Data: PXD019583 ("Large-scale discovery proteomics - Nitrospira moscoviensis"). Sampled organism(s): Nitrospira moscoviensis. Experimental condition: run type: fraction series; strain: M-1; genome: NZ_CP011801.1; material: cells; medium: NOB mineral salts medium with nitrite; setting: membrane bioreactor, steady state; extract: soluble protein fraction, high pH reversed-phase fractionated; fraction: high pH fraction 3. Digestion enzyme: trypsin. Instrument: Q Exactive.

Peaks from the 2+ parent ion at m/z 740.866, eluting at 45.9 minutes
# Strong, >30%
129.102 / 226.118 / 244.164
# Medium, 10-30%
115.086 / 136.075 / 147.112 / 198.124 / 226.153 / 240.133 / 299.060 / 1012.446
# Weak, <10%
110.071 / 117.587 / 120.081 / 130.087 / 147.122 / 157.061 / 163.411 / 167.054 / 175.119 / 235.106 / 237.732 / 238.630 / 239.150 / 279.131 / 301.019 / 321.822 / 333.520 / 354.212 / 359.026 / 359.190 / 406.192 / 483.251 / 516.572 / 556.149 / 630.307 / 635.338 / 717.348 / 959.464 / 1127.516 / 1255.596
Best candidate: PQKEAYELYDPK
Confidence: very high
Mods: none
Calculated mass: 1479.7246 Da
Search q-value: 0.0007
Protein: Alginate export domain-containing protein (NITMOv2_4425, A0A0K2GIM6)
Residues: 56-67
Termini: one end was not made by the enzyme
Explained peaks:
129.102,y(1)-H2O
130.087,y(1)-NH3
136.075,imm(Y)
147.112,y(1)
198.124,a(2)
226.118,b(2)
226.153,y(2)-H2O
235.106,int AY
244.164,y(2)
354.212,b(3)
359.190,y(3)
406.192,int YEL
483.251,b(4)
635.338,y(5)
717.348,b(6)
959.464,b(8)
1127.516,y(9)
1255.596,y(10)